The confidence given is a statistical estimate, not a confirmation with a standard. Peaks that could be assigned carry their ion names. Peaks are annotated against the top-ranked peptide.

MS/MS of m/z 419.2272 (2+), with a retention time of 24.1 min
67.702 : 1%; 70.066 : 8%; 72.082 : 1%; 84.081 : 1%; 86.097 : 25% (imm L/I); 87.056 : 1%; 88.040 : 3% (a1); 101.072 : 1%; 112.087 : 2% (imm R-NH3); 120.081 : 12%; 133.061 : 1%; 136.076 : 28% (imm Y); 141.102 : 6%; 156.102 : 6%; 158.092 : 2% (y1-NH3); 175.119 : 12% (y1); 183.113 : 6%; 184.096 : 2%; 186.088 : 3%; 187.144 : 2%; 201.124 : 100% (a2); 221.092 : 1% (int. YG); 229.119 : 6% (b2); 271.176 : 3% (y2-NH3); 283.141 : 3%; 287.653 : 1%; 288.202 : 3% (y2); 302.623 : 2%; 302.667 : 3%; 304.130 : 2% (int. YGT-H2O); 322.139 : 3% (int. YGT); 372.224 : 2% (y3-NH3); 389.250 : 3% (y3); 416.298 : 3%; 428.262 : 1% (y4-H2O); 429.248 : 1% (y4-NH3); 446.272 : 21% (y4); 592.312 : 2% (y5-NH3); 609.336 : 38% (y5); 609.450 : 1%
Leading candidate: DIYGTLR
ID confidence: very strong, 99%
Intensity explained: 79%
Measured neutral mass: 836.440 Da
Stretches of unproven order: D1-I2

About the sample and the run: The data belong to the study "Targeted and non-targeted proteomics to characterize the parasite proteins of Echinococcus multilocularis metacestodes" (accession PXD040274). Taxonomy: Echinococcus multilocularis. The study characterises the proteome of in vitro grown Echinococcus multilocularis metacestodes, comparing vesicle tissue, vesicle fluid and conditioned culture medium, plus vesicle fluid from infected mice, and uses targeted proteomics to follow uptake of HA-tagged antigen B subunits. Sample details: material: metacestode vesicle tissue; method: nanoLC C18, Q Exactive, data-dependent label-free. Digestion of the proteins employed trypsin. For these spectra the fragmentation method was HCD.